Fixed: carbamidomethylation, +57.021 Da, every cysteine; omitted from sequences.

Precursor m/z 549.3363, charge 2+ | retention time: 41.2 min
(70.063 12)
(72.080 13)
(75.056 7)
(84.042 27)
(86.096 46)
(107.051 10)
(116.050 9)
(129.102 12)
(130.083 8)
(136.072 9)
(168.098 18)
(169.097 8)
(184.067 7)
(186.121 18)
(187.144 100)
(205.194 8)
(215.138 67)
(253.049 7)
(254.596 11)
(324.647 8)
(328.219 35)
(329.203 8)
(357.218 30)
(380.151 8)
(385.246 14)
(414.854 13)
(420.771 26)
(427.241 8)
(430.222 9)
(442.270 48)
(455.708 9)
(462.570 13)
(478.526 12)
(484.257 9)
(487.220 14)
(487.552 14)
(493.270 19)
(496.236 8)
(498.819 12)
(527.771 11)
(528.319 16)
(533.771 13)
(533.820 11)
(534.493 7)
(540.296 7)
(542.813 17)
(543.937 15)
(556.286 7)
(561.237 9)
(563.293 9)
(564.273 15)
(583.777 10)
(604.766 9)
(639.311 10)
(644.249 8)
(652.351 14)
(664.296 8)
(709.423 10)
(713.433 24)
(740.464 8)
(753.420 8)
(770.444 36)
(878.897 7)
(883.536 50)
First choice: TILGPAK(carb)NIK
Certainty: 0.15
Next best: TILGPAKNIK(carb) [0.10]
These differ only in where the modification sits.
Precursor neutral mass: 1096.658 Da
Matched peaks, assuming the first:
(70.063 12) imm P
(72.080 13) n/a
(75.056 7) n/a
(84.042 27) n/a
(86.096 46) imm L/I
(107.051 10) n/a
(116.050 9) n/a
(129.102 12) y1-H2O
(130.083 8) n/a
(136.072 9) n/a
(168.098 18) n/a
(169.097 8) PA internal
(184.067 7) n/a
(186.121 18) n/a
(187.144 100) a2
(205.194 8) n/a
(215.138 67) b2
(253.049 7) n/a
(254.596 11) n/a
(324.647 8) n/a
(328.219 35) b3
(329.203 8) n/a
(357.218 30) y6(2+)
(380.151 8) n/a
(385.246 14) b4
(414.854 13) n/a
(420.771 26) n/a
(427.241 8) n/a
(430.222 9) n/a
(442.270 48) y8(2+)
(455.708 9) n/a
(462.570 13) n/a
(478.526 12) n/a
(484.257 9) n/a
(487.220 14) n/a
(487.552 14) n/a
(493.270 19) n/a
(496.236 8) n/a
(498.819 12) y9(2+)
(527.771 11) n/a
(528.319 16) y4-NH3
(533.771 13) n/a
(533.820 11) n/a
(534.493 7) n/a
(540.296 7) n/a
(542.813 17) n/a
(543.937 15) n/a
(556.286 7) n/a
(561.237 9) n/a
(563.293 9) n/a
(564.273 15) n/a
(583.777 10) n/a
(604.766 9) n/a
(639.311 10) n/a
(644.249 8) n/a
(652.351 14) n/a
(664.296 8) n/a
(709.423 10) n/a
(713.433 24) y6
(740.464 8) n/a
(753.420 8) y7-NH3
(770.444 36) y7
(878.897 7) n/a
(883.536 50) y8

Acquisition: The biological material was derived from Morus alba. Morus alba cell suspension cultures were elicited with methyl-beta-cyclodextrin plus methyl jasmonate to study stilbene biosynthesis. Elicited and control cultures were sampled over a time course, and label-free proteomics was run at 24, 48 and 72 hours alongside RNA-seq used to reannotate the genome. Sample conditions: material: suspension culture cells; extract: total protein, phenol extraction, tryptic digest. The proteins underwent trypsin digestion. The spectra come from 6550 iFunnel Q-TOF LC/MS, and fragmentation was by CID.